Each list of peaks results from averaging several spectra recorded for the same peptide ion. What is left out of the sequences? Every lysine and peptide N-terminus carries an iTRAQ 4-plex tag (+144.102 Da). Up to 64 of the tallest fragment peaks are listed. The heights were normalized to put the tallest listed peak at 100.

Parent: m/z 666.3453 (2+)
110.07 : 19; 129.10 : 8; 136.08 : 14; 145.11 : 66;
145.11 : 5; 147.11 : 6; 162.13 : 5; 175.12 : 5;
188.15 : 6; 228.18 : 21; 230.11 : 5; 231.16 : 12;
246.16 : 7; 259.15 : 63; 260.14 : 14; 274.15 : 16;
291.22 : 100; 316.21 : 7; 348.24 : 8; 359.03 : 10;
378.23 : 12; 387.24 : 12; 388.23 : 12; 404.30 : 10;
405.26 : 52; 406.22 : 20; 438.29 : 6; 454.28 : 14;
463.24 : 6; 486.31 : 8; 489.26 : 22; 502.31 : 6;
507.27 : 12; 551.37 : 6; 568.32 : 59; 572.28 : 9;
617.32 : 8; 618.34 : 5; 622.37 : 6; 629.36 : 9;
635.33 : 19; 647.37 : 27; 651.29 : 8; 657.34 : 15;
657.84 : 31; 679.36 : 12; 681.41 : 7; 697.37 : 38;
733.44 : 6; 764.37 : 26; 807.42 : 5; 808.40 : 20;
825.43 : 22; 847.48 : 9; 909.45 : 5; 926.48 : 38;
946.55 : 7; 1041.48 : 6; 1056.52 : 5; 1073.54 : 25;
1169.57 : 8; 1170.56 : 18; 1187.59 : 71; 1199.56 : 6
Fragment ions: 291.22 is y1 +K; 405.26 is y2 +N; 568.32 is y3 +Y; 697.37 is y4 +E; 825.43 is y5 +Q; 926.48 is y6 +T; 1073.54 is y7 +F; 259.15 is b1 +N; 406.22 is b2 +F; 507.27 is b3 +T; 635.33 is b4 +Q; 764.37 is b5 +E; 1041.48 is b7 +YN; 388.23 is y2-NH3; 679.36 is y4-H2O; 807.42 is y5-H2O; 808.40 is y5-NH3; 1056.52 is y7-NH3; 489.26 is b3-H2O; 617.32 is b4-H2O; 231.16 is a1; 378.23 is a2; 657.34 is p-H2O 2+; 657.84 is p-NH3 2+; 230.11 is internal TQ; 136.08 is Y immonium; 145.11 is tag ion
Match: NFTQEYNK (secure)
Mods: only the fixed ones
Formula: C54[13C]6H90N14[15N]2O18
Calculated monoisotopic mass: 1330.6761 Da
Explained intensity: 64%

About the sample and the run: Sample from Plasmodium falciparum. Precursor fragmentation: HCD.